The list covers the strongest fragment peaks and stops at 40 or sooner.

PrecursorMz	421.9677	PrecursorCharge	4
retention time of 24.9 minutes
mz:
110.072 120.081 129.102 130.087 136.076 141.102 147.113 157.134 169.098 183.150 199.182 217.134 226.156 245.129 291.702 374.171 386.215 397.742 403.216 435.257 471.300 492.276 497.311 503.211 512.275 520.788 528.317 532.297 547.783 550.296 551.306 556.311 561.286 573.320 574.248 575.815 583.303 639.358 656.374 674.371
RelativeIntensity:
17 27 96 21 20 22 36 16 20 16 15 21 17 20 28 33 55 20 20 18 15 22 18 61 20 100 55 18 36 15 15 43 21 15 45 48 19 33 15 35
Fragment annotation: H immonium = 110.072, F immonium = 120.081, y(1)-H2O = 129.102, y(1)-NH3 = 130.087, y(1) = 147.113, a(2) = 217.134, b(2) = 245.129, b(3) = 374.171, y(7)²⁺ = 435.257, y(8)²⁺ = 492.276, b(4) = 503.211, y(9)-NH3²⁺ = 512.275, y(9)²⁺ = 520.788, y(10)²⁺ = 556.311, b(5) = 574.248
Call: PFEEAAGNMVHVKQK [very high]
Chemical formula: C74H117N21O22S
Intensity explained: 49%
Cleavages seen: 8 of 14
Precursor neutral mass: 1683.842 Da
Residues whose order the peaks leave open: P1-F2, M9-Q14

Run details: Conditions of this sample: run type: standard. Fragmentation technique: HCD. The peptides are synthetic standards.